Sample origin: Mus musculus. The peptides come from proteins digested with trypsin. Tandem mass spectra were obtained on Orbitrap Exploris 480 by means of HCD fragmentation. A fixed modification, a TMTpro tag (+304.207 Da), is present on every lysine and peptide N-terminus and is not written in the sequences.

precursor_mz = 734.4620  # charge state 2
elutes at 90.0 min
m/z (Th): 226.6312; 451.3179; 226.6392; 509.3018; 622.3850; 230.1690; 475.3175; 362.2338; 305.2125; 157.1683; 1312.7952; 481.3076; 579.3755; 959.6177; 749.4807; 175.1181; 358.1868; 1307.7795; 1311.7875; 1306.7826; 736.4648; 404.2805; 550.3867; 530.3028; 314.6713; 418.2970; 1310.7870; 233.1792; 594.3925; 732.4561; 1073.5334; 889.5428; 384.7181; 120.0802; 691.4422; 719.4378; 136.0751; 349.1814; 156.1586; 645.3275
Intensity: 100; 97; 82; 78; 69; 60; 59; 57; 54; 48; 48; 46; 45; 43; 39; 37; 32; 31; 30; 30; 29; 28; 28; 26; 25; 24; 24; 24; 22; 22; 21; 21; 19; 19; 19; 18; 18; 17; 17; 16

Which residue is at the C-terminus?
Lysine, K.

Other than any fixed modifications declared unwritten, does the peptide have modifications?
Nope.

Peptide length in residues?
9 residues long.

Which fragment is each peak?
imm. F (120.0802); intact tag (305.2125); b1 (362.2338); y1 (451.3179); a2 (481.3076); b2 (509.3018); y3 (579.3755); a4 (691.4422); b4 (719.4378); y5-NH3 (732.4561); y5 (749.4807); b6 (889.5428); y7 (959.6177)

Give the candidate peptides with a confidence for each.
GFPLGLGAK [0.99]